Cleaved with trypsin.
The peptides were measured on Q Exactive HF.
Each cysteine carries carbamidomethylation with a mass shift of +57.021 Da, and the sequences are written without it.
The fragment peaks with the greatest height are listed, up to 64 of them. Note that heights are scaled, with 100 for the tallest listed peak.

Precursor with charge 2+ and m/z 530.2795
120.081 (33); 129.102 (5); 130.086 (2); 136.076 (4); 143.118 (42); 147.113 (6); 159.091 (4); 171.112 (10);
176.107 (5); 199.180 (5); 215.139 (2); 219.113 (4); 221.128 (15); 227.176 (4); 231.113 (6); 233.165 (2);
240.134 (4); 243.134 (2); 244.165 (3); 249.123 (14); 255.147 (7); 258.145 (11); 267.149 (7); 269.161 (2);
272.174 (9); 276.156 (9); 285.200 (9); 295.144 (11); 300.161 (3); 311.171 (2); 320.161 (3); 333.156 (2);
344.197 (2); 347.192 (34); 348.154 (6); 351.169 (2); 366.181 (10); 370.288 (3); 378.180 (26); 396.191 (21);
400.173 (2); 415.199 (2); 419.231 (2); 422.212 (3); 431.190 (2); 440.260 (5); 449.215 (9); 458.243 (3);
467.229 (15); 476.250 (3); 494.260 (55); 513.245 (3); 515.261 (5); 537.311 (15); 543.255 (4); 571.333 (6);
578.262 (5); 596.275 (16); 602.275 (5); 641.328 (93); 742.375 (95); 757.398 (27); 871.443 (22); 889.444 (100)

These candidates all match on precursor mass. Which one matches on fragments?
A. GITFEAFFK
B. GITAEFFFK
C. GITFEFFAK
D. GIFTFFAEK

GIFTFFAEK, labeled D. The matched b and y ions number 5 for A, 3 for B, 5 for C and 9 for D.

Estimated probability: 99%
Peak annotations: [(120.081, "immonium F"), (129.102, "y1-H2O"), (130.086, "y1-NH3"), (143.118, "a2"), (147.113, "y1"), (171.112, "b2"), (219.113, "int(FA)"), (221.128, "int(FT-CO)"), (231.113, "int(FT-H2O)"), (249.123, "int(FT)"), (258.145, "y2-H2O"), (267.149, "int(FF-CO)"), (276.156, "y2"), (295.144, "int(FF)"), (347.192, "y3"), (348.154, "int(FAE)"), (366.181, "int(FFA)"), (378.180, "int(FTF-H2O)"), (396.191, "int(FTF)"), (419.231, "b4"), (467.229, "int(TFFA)"), (476.250, "y4-H2O"), (494.260, "y4"), (641.328, "y5"), (742.375, "y6"), (889.444, "y7")]